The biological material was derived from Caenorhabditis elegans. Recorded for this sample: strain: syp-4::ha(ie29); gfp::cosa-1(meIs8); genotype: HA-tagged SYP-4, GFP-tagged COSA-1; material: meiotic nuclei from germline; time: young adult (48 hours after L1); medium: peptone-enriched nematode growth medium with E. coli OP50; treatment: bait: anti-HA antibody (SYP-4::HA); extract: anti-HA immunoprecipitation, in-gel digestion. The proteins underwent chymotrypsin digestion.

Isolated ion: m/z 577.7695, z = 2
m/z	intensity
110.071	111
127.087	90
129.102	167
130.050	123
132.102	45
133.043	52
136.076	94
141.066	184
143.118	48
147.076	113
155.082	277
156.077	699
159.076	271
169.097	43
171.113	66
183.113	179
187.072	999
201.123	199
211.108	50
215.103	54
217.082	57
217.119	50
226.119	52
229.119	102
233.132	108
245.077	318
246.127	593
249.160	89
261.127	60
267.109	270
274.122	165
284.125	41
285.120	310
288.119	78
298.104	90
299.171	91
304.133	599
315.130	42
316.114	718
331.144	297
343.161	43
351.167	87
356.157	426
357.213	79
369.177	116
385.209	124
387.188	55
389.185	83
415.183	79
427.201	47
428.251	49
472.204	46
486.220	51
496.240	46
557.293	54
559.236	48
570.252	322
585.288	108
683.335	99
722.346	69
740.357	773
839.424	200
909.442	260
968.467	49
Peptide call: ADEVGLDVAEH (99%)
Mods: none
Molecular formula: C48H75N13O20
Precursor error: -0.6 ppm
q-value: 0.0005
Protein match: Trifunctional enzyme subunit alpha, mitochondrial (ech-1.2, Q9GYT0)
Position in protein: 605-615
Neutral mass: 1153.524 Da
Cleavage: one end was not made by the enzyme
Order taken from the database: A1-D2, D7-V8
Matched peaks: 110.071 imm H, 143.118 int(GL-CO), 156.077 y1, 159.076 a2, 171.113 int(GL), 187.072 b2, 201.123 int(EV-CO), 211.108 int(EV-H2O), 215.103 int(DV), 217.082 int(DE-CO), 229.119 int(EV), 245.077 int(DE), 267.109 y2-H2O, 285.120 y2, 288.119 a3, 298.104 b3-H2O, 316.114 b3, 356.157 y3, 385.209 int(VGLD), 387.188 a4, 415.183 b4, 472.204 b5, 557.293 a6, 570.252 y5, 585.288 b6, 683.335 y6, 722.346 y7-H2O, 740.357 y7, 839.424 y8, 968.467 y9